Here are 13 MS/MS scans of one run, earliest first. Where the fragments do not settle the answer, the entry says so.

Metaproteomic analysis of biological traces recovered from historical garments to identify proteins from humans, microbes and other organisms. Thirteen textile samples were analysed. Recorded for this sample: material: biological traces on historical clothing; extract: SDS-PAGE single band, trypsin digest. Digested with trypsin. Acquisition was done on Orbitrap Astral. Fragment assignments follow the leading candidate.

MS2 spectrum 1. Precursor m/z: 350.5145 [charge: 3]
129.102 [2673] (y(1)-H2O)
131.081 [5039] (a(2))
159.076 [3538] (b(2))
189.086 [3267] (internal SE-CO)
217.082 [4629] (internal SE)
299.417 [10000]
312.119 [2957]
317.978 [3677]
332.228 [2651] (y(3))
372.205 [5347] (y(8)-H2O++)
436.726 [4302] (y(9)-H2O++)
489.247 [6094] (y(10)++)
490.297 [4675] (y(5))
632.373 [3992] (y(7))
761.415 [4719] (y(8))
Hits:
  ASEEAASAGKK with an M+1 precursor | confident
Mods: none; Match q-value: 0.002

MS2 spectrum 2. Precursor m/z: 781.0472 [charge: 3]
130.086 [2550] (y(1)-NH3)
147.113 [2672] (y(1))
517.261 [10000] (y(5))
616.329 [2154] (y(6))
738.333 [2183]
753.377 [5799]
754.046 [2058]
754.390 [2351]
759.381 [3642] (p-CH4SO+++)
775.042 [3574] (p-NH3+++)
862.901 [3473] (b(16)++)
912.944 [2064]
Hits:
  IRNEM(+15.99)LGGEEGGNTLHVPSGEK with an M+1 precursor | tentative

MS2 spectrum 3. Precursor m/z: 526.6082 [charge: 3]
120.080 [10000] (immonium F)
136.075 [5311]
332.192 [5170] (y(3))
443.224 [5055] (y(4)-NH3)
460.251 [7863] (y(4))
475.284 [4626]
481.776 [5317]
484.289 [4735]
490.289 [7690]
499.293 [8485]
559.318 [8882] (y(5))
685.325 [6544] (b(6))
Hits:
  DGQRVEFSVVQGQK with an M+1 precursor | fairly confident
Mods: none; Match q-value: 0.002

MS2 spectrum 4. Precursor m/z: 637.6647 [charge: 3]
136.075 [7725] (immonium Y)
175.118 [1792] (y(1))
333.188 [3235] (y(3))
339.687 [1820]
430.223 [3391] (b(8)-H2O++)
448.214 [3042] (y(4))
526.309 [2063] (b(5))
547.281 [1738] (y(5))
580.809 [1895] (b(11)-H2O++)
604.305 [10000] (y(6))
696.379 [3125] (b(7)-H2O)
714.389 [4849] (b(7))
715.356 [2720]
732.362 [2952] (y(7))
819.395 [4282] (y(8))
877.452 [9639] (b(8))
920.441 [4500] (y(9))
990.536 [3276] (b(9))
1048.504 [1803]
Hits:
  RAQAVSTYLTSQGVDGTR with an M+1 precursor | tentative
  RAQAVSTYLTSQGVDASR with an M+1 precursor | tentative
More than one sequence is compatible with the scan.

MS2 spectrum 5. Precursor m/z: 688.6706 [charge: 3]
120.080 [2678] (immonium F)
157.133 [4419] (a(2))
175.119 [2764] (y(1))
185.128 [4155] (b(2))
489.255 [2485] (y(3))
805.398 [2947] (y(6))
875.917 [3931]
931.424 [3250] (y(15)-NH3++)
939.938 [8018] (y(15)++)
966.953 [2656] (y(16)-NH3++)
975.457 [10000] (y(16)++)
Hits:
  IAEERPQTGEFNTTWQR with an M+1 precursor | fairly confident
Mods: none; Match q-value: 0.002

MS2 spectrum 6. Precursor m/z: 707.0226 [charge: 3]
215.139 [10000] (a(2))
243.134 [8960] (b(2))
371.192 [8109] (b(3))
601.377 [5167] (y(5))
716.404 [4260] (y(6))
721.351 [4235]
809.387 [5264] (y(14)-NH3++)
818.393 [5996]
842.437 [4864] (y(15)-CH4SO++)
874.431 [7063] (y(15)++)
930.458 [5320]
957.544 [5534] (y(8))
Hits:
  IEQLEM(+15.99)NDTAQLDGLKQR with an M+1 precursor | fairly confident
Mods: oxidation on M6; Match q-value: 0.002

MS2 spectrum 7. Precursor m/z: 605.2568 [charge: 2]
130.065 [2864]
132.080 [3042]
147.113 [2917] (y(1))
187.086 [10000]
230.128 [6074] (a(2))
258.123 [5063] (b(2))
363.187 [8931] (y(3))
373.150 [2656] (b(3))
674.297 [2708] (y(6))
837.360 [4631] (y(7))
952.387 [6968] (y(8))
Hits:
  AWDYVD(-18.01)DTDK | tentative
  AWDYVDD(-18.01)TDK | doubtful
  AWDYVDDT(-18.01)DK | doubtful
  AWDYVDDTD(-18.01)K | doubtful
The doubt is over which residue is modified.

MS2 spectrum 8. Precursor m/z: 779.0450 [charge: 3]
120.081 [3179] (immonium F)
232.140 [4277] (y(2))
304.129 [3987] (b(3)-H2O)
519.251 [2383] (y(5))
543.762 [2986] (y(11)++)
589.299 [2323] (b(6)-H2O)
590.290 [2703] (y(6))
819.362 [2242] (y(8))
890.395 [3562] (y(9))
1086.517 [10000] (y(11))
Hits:
  SSFVSVVGAGETQPVADNATGEGR | leaning
  SSFVSVVGAGETQPVADNATADGR | doubtful
More than one sequence is compatible with the scan.

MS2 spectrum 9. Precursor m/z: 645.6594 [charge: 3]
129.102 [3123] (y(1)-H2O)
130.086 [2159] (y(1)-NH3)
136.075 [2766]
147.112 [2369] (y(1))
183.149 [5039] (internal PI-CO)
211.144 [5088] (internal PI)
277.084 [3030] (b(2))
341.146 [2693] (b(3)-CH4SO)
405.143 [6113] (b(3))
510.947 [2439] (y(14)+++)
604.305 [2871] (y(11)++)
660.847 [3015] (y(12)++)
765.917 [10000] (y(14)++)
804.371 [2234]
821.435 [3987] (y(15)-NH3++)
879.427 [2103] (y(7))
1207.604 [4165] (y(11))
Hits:
  M(+15.99)EQPIISGIAFNRDEAK | fairly confident
Mods: oxidation on M1; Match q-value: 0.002; Cleavage: one end was not made by the enzyme

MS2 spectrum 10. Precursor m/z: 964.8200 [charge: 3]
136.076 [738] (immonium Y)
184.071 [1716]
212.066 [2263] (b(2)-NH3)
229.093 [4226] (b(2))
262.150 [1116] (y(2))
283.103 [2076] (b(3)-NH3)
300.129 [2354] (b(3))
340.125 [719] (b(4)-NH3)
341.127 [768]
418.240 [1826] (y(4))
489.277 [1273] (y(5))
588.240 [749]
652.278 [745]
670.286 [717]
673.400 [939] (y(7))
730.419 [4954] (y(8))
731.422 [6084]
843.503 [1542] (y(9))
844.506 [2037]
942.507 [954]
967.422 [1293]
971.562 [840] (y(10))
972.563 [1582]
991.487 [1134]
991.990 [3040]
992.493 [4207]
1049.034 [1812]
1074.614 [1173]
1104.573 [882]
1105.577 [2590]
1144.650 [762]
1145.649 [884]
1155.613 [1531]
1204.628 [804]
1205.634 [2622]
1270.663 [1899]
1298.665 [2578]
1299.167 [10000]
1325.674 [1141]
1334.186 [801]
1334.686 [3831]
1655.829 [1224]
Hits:
  NNAGETVLLGRN(+0.98)GSDYSATQIGALAGVSR | fairly confident
Mods: deamidation on N12

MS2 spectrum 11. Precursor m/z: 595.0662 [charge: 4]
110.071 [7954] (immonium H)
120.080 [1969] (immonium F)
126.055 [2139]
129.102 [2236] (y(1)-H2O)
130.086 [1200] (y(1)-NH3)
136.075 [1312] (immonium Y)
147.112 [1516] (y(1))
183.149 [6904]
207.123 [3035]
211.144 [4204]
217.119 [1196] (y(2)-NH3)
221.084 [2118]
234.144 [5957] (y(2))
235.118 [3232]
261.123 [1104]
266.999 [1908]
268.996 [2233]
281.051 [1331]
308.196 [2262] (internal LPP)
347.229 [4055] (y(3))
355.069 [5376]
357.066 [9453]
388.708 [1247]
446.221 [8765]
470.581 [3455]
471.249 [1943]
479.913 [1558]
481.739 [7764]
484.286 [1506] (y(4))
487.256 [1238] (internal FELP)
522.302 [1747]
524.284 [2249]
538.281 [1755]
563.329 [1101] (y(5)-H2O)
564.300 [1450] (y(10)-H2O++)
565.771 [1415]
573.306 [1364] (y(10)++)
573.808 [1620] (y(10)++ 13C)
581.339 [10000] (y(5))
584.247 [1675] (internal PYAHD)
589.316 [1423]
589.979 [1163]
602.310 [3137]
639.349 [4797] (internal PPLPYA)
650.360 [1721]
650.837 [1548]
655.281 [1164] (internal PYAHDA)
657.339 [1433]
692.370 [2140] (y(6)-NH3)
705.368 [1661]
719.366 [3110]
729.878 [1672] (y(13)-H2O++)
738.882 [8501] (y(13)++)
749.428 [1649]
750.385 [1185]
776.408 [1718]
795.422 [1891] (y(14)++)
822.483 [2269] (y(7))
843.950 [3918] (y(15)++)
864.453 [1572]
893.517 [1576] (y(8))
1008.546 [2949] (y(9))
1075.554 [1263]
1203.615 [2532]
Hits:
  MAFELPPLPYAHDALQPHISK with an M+2 precursor | fairly confident
Mods: none

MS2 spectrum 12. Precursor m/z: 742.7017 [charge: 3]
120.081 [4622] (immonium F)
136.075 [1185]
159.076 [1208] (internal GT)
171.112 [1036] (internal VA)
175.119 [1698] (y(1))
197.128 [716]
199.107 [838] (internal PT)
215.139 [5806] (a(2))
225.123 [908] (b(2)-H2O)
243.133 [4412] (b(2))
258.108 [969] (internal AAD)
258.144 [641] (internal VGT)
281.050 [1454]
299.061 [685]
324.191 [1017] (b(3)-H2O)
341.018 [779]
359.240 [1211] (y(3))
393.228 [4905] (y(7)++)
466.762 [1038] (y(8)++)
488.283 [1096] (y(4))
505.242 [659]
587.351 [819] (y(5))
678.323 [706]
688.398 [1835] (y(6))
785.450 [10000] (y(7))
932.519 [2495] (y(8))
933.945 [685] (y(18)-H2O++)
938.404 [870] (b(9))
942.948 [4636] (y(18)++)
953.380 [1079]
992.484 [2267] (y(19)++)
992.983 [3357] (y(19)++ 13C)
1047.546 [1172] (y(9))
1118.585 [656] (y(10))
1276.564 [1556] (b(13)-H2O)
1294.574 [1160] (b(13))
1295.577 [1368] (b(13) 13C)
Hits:
  ELVGTDATEVAADFPTVEALR and a sodium ion in place of a proton (+21.982 Da), position not fixed by the fragments | fairly confident

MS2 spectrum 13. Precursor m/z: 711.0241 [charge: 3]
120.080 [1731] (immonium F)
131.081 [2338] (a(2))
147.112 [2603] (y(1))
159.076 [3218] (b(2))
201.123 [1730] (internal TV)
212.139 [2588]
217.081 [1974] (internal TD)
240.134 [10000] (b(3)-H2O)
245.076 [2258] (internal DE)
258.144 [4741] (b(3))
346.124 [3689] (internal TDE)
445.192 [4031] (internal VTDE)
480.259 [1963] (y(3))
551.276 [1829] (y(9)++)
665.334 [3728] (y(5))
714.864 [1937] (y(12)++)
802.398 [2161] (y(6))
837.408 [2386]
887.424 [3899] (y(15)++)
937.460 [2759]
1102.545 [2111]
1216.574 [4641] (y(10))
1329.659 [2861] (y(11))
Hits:
  GTVVTDEVLDGLEHGQWFK with an M+1 precursor | confident
Mods: none; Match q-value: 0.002